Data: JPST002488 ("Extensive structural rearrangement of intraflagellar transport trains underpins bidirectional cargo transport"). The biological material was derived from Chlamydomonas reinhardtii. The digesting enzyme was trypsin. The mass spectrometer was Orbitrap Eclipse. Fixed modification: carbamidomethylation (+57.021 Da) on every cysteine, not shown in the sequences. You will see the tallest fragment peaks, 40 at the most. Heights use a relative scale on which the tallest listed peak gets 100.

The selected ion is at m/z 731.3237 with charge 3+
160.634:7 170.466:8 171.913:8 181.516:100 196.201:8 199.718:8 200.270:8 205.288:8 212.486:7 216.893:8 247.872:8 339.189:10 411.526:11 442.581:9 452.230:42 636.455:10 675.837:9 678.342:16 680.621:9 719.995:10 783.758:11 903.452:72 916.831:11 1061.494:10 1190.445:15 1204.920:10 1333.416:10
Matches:
1) ESDVGDQTDNEVPQTGQTGSK [60%]
2) something else [40%]
Observed mass: 2190.949 Da
Peaks accounted for:
452.23: y9++
678.34: y7
903.45: y9
1190.45: b11